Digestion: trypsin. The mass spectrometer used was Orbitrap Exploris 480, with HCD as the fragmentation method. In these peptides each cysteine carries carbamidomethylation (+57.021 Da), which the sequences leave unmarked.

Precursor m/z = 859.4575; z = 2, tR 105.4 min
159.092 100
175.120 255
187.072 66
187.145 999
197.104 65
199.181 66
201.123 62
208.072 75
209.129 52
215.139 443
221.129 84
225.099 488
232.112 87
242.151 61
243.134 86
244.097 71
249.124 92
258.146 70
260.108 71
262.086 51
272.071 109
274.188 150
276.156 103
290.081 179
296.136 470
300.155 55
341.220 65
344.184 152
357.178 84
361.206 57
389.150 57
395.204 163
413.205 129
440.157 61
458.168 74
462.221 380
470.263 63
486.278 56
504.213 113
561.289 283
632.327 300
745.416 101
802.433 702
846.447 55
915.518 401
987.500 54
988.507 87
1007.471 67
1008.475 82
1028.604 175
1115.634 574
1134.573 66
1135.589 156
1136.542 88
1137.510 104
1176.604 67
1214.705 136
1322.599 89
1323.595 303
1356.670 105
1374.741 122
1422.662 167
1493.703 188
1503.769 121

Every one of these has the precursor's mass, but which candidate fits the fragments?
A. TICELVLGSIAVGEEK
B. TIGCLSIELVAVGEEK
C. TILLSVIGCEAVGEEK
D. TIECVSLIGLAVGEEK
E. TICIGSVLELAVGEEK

D, peptide TIECVSLIGLAVGEEK. Matched b and y ion counts: 9 for A, 7 for B, 6 for C, 15 for D and 7 for E.

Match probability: 99%
Peak annotations:
- y2, 276.16
- y4, 462.22
- y5, 561.29
- y6, 632.33
- y7, 745.42
- y8, 802.43
- y9, 915.52
- y10, 1028.60
- y11, 1115.63
- y12, 1214.71
- y13, 1374.74
- y14, 1503.77
- b2, 215.14
- b3, 344.18
- b4, 504.21
- y2-H2O, 258.15
- a2, 187.15
- int(GE), 187.07
- int(SL), 201.12
- int(CV-CO), 232.11
- int(GLA), 242.15
- int(IE), 243.13
- int(CV), 260.11
- int(EC-CO), 262.09
- int(EC-H2O), 272.07
- int(EC), 290.08
- int(GLAV), 341.22
- int(AVGE), 357.18
- int(ECV), 389.15